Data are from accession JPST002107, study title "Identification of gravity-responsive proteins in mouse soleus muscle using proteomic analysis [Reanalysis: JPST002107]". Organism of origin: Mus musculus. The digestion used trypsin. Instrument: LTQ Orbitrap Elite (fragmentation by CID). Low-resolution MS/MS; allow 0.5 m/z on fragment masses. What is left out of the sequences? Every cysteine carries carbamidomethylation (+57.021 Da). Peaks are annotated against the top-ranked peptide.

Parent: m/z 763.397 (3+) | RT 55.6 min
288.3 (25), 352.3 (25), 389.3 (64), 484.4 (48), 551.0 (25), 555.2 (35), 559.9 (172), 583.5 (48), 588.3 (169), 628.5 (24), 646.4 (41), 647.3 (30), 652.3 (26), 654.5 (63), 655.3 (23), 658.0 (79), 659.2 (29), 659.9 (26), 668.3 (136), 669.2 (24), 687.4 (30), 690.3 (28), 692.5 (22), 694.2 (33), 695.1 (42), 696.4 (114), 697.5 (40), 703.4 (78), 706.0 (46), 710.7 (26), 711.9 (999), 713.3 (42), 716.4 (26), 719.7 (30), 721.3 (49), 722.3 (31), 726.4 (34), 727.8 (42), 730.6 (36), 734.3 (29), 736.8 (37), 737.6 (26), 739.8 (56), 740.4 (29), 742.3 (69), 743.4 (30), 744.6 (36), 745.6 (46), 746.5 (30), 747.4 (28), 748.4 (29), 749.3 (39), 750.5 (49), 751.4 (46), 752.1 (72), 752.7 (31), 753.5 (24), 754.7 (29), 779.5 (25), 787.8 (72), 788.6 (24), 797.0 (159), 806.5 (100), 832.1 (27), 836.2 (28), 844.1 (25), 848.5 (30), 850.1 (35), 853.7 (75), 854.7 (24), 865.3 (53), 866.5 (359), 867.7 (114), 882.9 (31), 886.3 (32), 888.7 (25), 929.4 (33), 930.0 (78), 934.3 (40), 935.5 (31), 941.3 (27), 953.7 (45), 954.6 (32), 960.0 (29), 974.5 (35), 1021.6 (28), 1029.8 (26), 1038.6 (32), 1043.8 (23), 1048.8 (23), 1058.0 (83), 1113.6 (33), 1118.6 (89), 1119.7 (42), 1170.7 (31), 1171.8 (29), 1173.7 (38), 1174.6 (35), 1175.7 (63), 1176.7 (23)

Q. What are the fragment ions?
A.
711.9 y12²⁺
866.5 b8
559.9 y9²⁺
588.3 y10²⁺
797.0 y14²⁺
668.3 y11²⁺
696.4 b6
867.7 b8 iso1
806.5 y6
1118.6 y9
1058.0 b19²⁺
389.3 y3
1175.7 y10
583.5 b5
953.7 b9
1119.7 y9 iso1
646.4 y5
697.5 b6 iso1
954.6 b9 iso1
1170.7 b11
1021.6 y8
288.3 y2
1176.7 y10 iso1

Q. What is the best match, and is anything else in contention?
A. LVKEIIAVSCGPSQCQETIR 99%

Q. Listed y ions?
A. y2, y3, y5, y6, y8, y9, y10, y11, y12 and y14.

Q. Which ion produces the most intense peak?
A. The peak at m/z 711.9 is the ion y12²⁺, which here means the last 12 residues (SCGPSQCQETIR), charge 2+.

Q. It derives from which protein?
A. Electron transfer flavoprotein subunit beta (Etfb, Q9DCW4), residues 57 to 76 (other genes whose proteins hold it: 1).